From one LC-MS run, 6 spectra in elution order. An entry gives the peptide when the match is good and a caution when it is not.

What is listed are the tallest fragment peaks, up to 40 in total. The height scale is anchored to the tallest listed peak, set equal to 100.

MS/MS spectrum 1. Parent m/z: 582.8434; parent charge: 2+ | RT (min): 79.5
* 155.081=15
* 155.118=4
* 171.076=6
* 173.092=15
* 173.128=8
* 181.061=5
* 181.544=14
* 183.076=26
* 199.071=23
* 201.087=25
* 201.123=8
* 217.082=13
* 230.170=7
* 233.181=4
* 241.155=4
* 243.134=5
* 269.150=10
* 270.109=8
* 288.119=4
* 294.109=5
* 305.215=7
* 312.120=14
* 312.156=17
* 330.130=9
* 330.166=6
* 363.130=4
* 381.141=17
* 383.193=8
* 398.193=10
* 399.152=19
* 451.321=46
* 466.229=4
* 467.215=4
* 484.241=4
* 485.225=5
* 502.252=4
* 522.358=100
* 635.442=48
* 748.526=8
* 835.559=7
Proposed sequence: EAESLIAK[TMTpro] (0.99)
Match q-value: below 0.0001
Organism: Mus musculus
Measured neutral mass: 1163.672 Da
Peak identities:
* 155.081=15 = ?
* 155.118=4 = ?
* 171.076=6 = ?
* 173.092=15 = a(2)
* 173.128=8 = int SL-CO
* 181.061=5 = ?
* 181.544=14 = ?
* 183.076=26 = b(2)-H2O
* 199.071=23 = int ES-H2O
* 201.087=25 = b(2)
* 201.123=8 = int SL
* 217.082=13 = int ES
* 230.170=7 = ?
* 233.181=4 = ?
* 241.155=4 = ?
* 243.134=5 = ?
* 269.150=10 = ?
* 270.109=8 = int AES-H2O
* 288.119=4 = int AES
* 294.109=5 = ?
* 305.215=7 = cleaved tag
* 312.120=14 = b(3)-H2O
* 312.156=17 = int ESL-H2O
* 330.130=9 = b(3)
* 330.166=6 = int ESL
* 363.130=4 = ?
* 381.141=17 = ?
* 383.193=8 = ?
* 398.193=10 = ?
* 399.152=19 = b(4)-H2O
* 451.321=46 = y(1)
* 466.229=4 = ?
* 467.215=4 = ?
* 484.241=4 = ?
* 485.225=5 = ?
* 502.252=4 = ?
* 522.358=100 = y(2)
* 635.442=48 = y(3)
* 748.526=8 = y(4)
* 835.559=7 = y(5)

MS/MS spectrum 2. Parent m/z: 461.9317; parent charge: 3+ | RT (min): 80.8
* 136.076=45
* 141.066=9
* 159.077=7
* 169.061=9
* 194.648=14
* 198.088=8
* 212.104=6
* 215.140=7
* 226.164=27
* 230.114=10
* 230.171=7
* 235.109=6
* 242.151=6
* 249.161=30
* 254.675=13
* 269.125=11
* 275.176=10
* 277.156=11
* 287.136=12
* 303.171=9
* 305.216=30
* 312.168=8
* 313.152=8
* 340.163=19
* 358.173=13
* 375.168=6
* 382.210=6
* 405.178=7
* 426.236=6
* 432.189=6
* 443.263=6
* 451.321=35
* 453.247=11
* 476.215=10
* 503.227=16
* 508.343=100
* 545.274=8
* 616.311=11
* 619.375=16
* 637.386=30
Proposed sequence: IYAGTGALEGK[TMTpro] (0.60)
Measured neutral mass: 1382.773 Da
Peak identities:
* 136.076=45 = Y immonium
* 141.066=9 = int GT-H2O
* 159.077=7 = int GT
* 169.061=9 = ?
* 194.648=14 = ?
* 198.088=8 = ?
* 212.104=6 = int AGT-H2O
* 215.140=7 = ?
* 226.164=27 = y(1) 2+
* 230.114=10 = int AGT
* 230.171=7 = ?
* 235.109=6 = int YA
* 242.151=6 = int GAL
* 249.161=30 = a(2)
* 254.675=13 = y(2) 2+
* 269.125=11 = ?
* 275.176=10 = ?
* 277.156=11 = b(2)
* 287.136=12 = int AGTG
* 303.171=9 = ?
* 305.216=30 = cleaved tag
* 312.168=8 = ?
* 313.152=8 = ?
* 340.163=19 = ?
* 358.173=13 = ?
* 375.168=6 = ?
* 382.210=6 = ?
* 405.178=7 = ?
* 426.236=6 = ?
* 432.189=6 = ?
* 443.263=6 = ?
* 451.321=35 = y(1)
* 453.247=11 = ?
* 476.215=10 = ?
* 503.227=16 = ?
* 508.343=100 = y(2)
* 545.274=8 = b(6)-H2O
* 616.311=11 = b(7)-H2O
* 619.375=16 = y(3)-H2O
* 637.386=30 = y(3)

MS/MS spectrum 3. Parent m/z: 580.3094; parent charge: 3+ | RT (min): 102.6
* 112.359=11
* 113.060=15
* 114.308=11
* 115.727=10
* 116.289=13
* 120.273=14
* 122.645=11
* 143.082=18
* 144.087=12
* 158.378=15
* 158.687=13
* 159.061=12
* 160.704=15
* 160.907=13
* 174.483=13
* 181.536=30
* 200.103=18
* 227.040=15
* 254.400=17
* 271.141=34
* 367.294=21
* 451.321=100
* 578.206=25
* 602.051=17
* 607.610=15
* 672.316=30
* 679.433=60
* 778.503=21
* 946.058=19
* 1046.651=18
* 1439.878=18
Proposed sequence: AAQLCGAGM[Oxidation]AAVVEK[TMTpro] (0.85)
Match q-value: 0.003
Organism: Mus musculus
Measured neutral mass: 1737.906 Da
Peak identities:
* 112.359=11 = ?
* 113.060=15 = ?
* 114.308=11 = ?
* 115.727=10 = ?
* 116.289=13 = ?
* 120.273=14 = ?
* 122.645=11 = ?
* 143.082=18 = b(2)
* 144.087=12 = ?
* 158.378=15 = ?
* 158.687=13 = ?
* 159.061=12 = ?
* 160.704=15 = ?
* 160.907=13 = ?
* 174.483=13 = ?
* 181.536=30 = ?
* 200.103=18 = int AQ
* 227.040=15 = ?
* 254.400=17 = ?
* 271.141=34 = b(3)
* 367.294=21 = ?
* 451.321=100 = y(1)
* 578.206=25 = ?
* 602.051=17 = ?
* 607.610=15 = ?
* 672.316=30 = b(8)
* 679.433=60 = y(3)
* 778.503=21 = y(4)
* 946.058=19 = ?
* 1046.651=18 = ?
* 1439.878=18 = ?

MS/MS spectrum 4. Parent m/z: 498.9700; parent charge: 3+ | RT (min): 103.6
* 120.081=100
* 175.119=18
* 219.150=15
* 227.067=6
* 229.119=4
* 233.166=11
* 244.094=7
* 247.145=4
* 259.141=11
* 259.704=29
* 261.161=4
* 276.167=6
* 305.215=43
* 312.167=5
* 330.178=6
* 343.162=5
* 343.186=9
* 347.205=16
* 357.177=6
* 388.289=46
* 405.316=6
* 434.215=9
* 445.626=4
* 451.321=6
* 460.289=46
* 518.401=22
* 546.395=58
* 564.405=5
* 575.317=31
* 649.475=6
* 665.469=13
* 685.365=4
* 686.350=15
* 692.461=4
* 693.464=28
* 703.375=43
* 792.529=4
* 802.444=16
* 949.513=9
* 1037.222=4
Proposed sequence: K[TMTpro]LFVQDLATR (0.95)
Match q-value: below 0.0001
Organism: Mus musculus
Measured neutral mass: 1493.888 Da
Peak identities:
* 120.081=100 = F immonium
* 175.119=18 = y(1)
* 219.150=15 = int FV-CO
* 227.067=6 = ?
* 229.119=4 = int DL
* 233.166=11 = int LF-CO
* 244.094=7 = int QD
* 247.145=4 = int FV
* 259.141=11 = y(2)-NH3
* 259.704=29 = ?
* 261.161=4 = int LF
* 276.167=6 = y(2)
* 305.215=43 = cleaved tag
* 312.167=5 = ?
* 330.178=6 = y(3)-NH3
* 343.162=5 = int VQD
* 343.186=9 = y(6)-H2O 2+
* 347.205=16 = y(3)
* 357.177=6 = int QDL
* 388.289=46 = ?
* 405.316=6 = a(1)
* 434.215=9 = ?
* 445.626=4 = ?
* 451.321=6 = ?
* 460.289=46 = y(4)
* 518.401=22 = a(2)
* 546.395=58 = b(2)
* 564.405=5 = ?
* 575.317=31 = y(5)
* 649.475=6 = ?
* 665.469=13 = a(3)
* 685.365=4 = y(6)-H2O
* 686.350=15 = y(6)-NH3
* 692.461=4 = ?
* 693.464=28 = b(3)
* 703.375=43 = y(6)
* 792.529=4 = b(4)
* 802.444=16 = y(7)
* 949.513=9 = y(8)
* 1037.222=4 = ?

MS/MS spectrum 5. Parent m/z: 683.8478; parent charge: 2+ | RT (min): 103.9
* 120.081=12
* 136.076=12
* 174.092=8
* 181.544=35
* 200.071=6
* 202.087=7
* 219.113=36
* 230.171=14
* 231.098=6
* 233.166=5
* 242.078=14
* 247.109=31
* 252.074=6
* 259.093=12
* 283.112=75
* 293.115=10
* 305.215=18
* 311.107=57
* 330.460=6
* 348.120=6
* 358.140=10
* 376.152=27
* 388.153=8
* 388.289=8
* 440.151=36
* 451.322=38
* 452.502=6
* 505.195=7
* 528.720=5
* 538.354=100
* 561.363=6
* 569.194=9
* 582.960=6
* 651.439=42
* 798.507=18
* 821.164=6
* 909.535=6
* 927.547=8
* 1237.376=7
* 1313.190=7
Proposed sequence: M[Oxidation]YEEFLSK[TMTpro] (0.99)
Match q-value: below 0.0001
Measured neutral mass: 1365.681 Da
Peak identities:
* 120.081=12 = F immonium
* 136.076=12 = Y immonium
* 174.092=8 = ?
* 181.544=35 = ?
* 200.071=6 = ?
* 202.087=7 = ?
* 219.113=36 = ?
* 230.171=14 = ?
* 231.098=6 = int EE-CO
* 233.166=5 = ?
* 242.078=14 = ?
* 247.109=31 = b(2)-CH4SO
* 252.074=6 = ?
* 259.093=12 = int EE
* 283.112=75 = a(2)
* 293.115=10 = int YE
* 305.215=18 = cleaved tag
* 311.107=57 = b(2)
* 330.460=6 = ?
* 348.120=6 = ?
* 358.140=10 = ?
* 376.152=27 = b(3)-CH4SO
* 388.153=8 = ?
* 388.289=8 = ?
* 440.151=36 = b(3)
* 451.322=38 = y(1)
* 452.502=6 = ?
* 505.195=7 = b(4)-CH4SO
* 528.720=5 = ?
* 538.354=100 = y(2)
* 561.363=6 = ?
* 569.194=9 = b(4)
* 582.960=6 = ?
* 651.439=42 = y(3)
* 798.507=18 = y(4)
* 821.164=6 = ?
* 909.535=6 = y(5)-H2O
* 927.547=8 = y(5)
* 1237.376=7 = ?
* 1313.190=7 = ?

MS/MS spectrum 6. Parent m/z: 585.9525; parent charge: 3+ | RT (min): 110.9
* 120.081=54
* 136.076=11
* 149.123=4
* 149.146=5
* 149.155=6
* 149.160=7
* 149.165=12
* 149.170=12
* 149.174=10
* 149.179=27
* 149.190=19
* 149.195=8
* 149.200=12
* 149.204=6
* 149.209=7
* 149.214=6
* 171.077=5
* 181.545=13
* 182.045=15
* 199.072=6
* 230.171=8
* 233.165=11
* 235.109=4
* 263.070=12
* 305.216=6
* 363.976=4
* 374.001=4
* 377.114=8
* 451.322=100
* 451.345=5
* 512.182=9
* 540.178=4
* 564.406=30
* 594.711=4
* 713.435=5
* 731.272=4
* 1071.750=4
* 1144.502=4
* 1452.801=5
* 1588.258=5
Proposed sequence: DM[Oxidation]GGYSTTTDFIK[TMTpro] (0.85)
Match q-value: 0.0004
Organism: Mus musculus
Measured neutral mass: 1754.836 Da
Peak identities:
* 120.081=54 = F immonium
* 136.076=11 = Y immonium
* 149.123=4 = ?
* 149.146=5 = ?
* 149.155=6 = ?
* 149.160=7 = ?
* 149.165=12 = ?
* 149.170=12 = ?
* 149.174=10 = ?
* 149.179=27 = ?
* 149.190=19 = ?
* 149.195=8 = ?
* 149.200=12 = ?
* 149.204=6 = ?
* 149.209=7 = ?
* 149.214=6 = ?
* 171.077=5 = ?
* 181.545=13 = ?
* 182.045=15 = ?
* 199.072=6 = b(2)-CH4SO
* 230.171=8 = ?
* 233.165=11 = ?
* 235.109=4 = ?
* 263.070=12 = b(2)
* 305.216=6 = cleaved tag
* 363.976=4 = ?
* 374.001=4 = ?
* 377.114=8 = b(4)
* 451.322=100 = y(1)
* 451.345=5 = ?
* 512.182=9 = a(5)
* 540.178=4 = b(5)
* 564.406=30 = y(2)
* 594.711=4 = ?
* 713.435=5 = ?
* 731.272=4 = ?
* 1071.750=4 = ?
* 1144.502=4 = ?
* 1452.801=5 = ?
* 1588.258=5 = ?

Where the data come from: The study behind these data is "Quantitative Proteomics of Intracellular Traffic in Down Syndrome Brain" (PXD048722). The sample comes from Mus musculus. Conditions of this sample: strain: Ts65Dn x B6C3F1 offspring; material: cerebral cortex synaptic fraction; extract: Triton-insoluble synaptic fraction. Digestion protease: trypsin. The instrument was Orbitrap Fusion.